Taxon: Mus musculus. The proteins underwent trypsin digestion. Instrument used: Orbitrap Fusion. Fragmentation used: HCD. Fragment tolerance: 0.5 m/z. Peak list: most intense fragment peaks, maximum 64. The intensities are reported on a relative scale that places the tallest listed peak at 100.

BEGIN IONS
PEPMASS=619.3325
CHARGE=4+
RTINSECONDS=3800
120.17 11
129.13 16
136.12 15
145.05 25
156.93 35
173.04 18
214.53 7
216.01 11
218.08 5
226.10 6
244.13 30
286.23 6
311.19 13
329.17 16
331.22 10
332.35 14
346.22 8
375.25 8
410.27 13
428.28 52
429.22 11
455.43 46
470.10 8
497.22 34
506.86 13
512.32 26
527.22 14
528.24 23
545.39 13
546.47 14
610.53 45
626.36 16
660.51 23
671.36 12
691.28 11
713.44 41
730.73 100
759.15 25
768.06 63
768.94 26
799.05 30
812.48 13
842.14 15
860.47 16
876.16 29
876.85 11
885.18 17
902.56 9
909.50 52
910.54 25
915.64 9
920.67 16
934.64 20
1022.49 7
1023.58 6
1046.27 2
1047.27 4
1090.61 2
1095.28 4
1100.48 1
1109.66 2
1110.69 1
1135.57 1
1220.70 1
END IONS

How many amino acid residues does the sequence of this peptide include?
It contains 21 residues.

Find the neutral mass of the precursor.
It is 2473.301 Da, since (m/z − 1.00728) × 4 gives that value.

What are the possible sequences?
TALPNMDREVKEQYQVLIQAK
Est. probability: 0.99

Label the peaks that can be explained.
218.08 [y2+ +AK], 346.22 [y3+ +Q], 671.36 [y6+ +VLI], 1090.61 [y9+ +QYQ], 610.53 [y10++ +E], 1046.27 [y17++], 1095.28 [y18++ +P], 730.73 [y18+++], 768.06 [y19+++ +L], 173.04 [b2+ +TA], 286.23 [b3+ +L], 497.22 [b5+ +PN], 902.56 [b15++], 129.13 [y1-H2O+], 329.17 [y3-NH3+], 1109.66 [b10-H2O+], 145.05 [a2+], 136.12 [Imm-Y], 1110.69 [b10-H2O+ isotope]

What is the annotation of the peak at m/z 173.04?
Ion: b2+. m/z: 173.04. Corresponds to the first 2 residues (TA), charge 1+.

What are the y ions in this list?
y2, y3, y6, y9, y10, y17, y18 and y19.

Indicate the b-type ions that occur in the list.
b2, b3, b5 and b15.

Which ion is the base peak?
At m/z 730.73 the ion is y18+++, which denotes the last 18 residues (PNMDREVKEQYQVLIQAK), charge 3+.